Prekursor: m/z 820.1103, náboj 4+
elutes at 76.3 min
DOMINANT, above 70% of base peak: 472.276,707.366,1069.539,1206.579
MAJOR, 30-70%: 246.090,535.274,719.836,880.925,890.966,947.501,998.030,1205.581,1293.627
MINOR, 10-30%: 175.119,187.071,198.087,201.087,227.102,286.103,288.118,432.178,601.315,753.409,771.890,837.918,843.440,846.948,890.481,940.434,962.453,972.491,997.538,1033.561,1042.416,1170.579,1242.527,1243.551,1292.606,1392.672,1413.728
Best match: GSAESPDEGITTTEGEGECEQTPEELEPVEK [0.60] / none of these [0.40]
Assignments:
b3-H2O: 198.087
internal SAE: 288.118
b5: 432.178
y4: 472.276
y9^2+: 535.274
y5: 601.315
y7: 843.440
y8: 972.491
y9: 1069.539
y10: 1170.579

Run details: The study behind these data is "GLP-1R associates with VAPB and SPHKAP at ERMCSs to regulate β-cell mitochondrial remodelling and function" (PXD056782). Organism: Rattus norvegicus. Experimental condition: material: beta cell line (insulinoma cells); extract: anti-FLAG co-immunoprecipitate, on-bead tryptic digest. Proteins were digested with trypsin. Acquired on Q Exactive with HCD.